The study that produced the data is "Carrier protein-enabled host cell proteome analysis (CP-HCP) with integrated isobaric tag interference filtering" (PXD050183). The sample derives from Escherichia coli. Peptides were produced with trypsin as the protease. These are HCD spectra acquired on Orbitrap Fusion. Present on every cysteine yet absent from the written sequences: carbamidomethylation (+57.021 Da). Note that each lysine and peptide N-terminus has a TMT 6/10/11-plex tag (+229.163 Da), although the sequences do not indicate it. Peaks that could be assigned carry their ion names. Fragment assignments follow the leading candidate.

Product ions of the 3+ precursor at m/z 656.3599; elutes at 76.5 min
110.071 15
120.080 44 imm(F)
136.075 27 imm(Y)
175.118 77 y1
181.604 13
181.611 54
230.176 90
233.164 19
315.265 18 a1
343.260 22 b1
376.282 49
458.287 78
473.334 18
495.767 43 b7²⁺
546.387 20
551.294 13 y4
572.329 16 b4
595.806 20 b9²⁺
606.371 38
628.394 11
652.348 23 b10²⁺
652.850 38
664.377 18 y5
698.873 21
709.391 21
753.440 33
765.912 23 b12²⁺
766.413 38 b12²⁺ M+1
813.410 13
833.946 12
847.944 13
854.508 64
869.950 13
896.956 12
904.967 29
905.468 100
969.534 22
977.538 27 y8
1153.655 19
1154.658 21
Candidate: IGGDRFDEAIINYVR
Estimated probability: 99%
Elemental formula: C85[13C]4H140N23[15N]O26
Bond coverage: 8 of 14
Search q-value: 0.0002
Source protein: Cell shape-determining protein MreB (mreB, P0A9X4)
Protein positions: 189-203
Species: Escherichia coli
Order taken from the database: G2-D4, R5-D7, E8-A9, Y13-V14